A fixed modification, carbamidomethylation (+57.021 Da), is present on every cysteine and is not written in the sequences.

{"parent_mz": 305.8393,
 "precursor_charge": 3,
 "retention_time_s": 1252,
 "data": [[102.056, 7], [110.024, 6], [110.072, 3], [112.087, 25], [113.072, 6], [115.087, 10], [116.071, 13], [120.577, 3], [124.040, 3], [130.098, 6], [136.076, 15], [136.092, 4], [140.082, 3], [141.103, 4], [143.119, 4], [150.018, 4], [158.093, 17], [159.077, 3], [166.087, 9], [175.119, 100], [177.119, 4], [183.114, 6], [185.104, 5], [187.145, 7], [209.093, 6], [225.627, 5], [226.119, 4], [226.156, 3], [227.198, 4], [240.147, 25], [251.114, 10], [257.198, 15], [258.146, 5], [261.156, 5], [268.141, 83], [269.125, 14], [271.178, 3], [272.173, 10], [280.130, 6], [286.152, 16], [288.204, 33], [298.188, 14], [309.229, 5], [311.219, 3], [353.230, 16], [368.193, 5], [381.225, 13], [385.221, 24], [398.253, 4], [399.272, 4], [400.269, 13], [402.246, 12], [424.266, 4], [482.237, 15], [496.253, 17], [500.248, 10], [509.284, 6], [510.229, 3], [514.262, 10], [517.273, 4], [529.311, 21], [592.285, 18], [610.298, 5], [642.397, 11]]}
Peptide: ERLDNIR
Confidence: low, 40%
Other candidates: ERIDNLR (low, 40%); ERLDNLR (very low, 15%)
These differ only by I and L, which have the same mass.
Neutral mass: 914.496 Da
Peak identities under the best match: {"102.056": "a1", "112.087": "R-NH3 immonium", "136.092": "y2-NH3++", "158.093": "y1-NH3", "175.119": "y1", "268.141": "b2-H2O", "269.125": "b2-NH3", "271.178": "y2-NH3", "286.152": "b2", "288.204": "y2", "381.225": "b3-H2O", "385.221": "y3-NH3", "402.246": "y3", "496.253": "b4-H2O", "500.248": "y4-NH3", "514.262": "b4", "517.273": "y4", "610.298": "b5-H2O"}

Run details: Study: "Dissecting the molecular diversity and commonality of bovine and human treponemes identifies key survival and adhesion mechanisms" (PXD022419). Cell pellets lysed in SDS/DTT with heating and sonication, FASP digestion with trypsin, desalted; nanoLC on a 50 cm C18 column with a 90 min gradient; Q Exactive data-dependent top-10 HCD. Sample conditions: material: cell pellet. The enzyme used for digestion was trypsin. The data come from Q Exactive.